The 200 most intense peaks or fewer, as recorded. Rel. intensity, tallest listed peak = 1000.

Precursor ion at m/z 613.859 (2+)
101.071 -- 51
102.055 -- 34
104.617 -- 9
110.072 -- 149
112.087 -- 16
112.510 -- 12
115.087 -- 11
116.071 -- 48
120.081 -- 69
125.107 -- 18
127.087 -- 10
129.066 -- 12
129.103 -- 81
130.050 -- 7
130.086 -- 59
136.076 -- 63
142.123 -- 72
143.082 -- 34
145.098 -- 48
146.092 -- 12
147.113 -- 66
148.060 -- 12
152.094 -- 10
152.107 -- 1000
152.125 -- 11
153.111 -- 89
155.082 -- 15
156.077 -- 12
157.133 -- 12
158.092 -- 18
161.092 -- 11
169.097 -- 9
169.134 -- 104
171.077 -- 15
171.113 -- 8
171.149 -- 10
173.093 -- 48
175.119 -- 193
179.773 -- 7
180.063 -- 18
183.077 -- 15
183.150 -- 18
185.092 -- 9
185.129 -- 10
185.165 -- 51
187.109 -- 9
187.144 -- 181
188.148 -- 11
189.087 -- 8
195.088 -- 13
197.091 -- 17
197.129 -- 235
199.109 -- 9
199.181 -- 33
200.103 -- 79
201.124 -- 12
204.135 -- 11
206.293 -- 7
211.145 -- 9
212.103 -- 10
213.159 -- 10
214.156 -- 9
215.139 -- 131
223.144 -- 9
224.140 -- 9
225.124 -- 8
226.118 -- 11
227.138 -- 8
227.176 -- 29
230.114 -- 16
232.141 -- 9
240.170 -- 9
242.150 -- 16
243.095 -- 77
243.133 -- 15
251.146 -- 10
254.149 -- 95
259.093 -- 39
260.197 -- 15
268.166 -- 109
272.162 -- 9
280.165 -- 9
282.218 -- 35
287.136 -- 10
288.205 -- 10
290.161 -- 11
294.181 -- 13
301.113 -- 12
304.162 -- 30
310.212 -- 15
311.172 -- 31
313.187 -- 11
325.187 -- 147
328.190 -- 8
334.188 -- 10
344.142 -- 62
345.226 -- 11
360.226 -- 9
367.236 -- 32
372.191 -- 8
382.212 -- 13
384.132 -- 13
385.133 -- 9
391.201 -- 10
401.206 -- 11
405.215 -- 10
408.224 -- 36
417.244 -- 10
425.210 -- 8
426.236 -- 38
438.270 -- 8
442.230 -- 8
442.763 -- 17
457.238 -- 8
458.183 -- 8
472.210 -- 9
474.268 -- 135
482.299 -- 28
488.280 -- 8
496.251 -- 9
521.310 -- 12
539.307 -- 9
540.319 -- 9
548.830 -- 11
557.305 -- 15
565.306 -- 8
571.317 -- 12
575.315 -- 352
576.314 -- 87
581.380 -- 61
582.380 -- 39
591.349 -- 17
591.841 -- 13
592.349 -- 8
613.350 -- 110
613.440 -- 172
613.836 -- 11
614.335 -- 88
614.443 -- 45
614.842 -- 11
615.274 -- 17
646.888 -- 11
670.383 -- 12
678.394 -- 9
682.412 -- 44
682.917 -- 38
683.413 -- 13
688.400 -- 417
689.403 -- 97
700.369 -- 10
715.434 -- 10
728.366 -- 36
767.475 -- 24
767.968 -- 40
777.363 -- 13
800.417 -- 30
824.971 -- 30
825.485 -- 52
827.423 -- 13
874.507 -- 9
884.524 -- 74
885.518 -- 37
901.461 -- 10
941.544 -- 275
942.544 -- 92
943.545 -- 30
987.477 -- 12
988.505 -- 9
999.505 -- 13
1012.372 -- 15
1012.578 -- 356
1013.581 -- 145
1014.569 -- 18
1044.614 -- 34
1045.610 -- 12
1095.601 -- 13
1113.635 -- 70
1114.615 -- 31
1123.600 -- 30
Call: LTAGK[+68.0262]LTGLER (prob. 0.99)
Modifications: crotonylation on K5
Formula: C54H95N15O17
Calculated monoisotopic mass: 1225.7030 Da
Share of listed intensity explained: 47%
Bonds covered: 10 of 10
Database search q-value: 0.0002
Precursor neutral mass: 1225.703 Da
Marked peaks:
- int(AG-CO), 101.071
- E immonium, 102.055
- R-NH3 immonium, 112.087
- int(AG), 129.066
- int(TA-CO), 145.098
- int(TA-H2O), 155.082
- y1-NH3, 158.092
- int(GL), 171.113
- int(TA), 173.093
- y1, 175.119
- a2, 187.144
- a2 isotope, 188.148
- b2-H2O, 197.129
- int(TAG-H2O), 212.103
- b2, 215.139
- int(LE-H2O), 225.124
- int(TAG), 230.114
- int(LE), 243.133
- int(GK[+68.0262]), 254.149
- b3-H2O, 268.166
- int(LTG), 272.162
- int(K[+68.0262]L-CO), 282.218
- y2-NH3, 287.136
- y2, 304.162
- int(K[+68.0262]L), 310.212
- b4-H2O, 325.187
- int(GK[+68.0262]L), 367.236
- int(TGLE), 401.206
- y3, 417.244
- int(TAGK[+68.0262]), 426.236
- int(AGK[+68.0262]L), 438.270
- y7^2, 442.763
- y4-NH3, 457.238
- y4, 474.268
- b5-H2O, 521.310
- y5-H2O, 557.305
- y5, 575.315
- y5 isotope, 576.314
- y6-H2O, 670.383
- y6, 688.400
- y6 isotope, 689.403
- y7, 884.524
- y8, 941.544
- y8 isotope, 942.544
- y8 2nd isotope, 943.545
- y9, 1012.578
- y9 isotope, 1013.581
- y10, 1113.635

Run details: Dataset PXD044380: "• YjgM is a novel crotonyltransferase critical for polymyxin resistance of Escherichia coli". The sample originates from Escherichia coli. Sample conditions: material: whole-cell protein; genotype: wild type; extract: crotonyl-lysine peptide enrichment. Proteins were cut into peptides with trypsin. Run on Q Exactive, fragmented with HCD.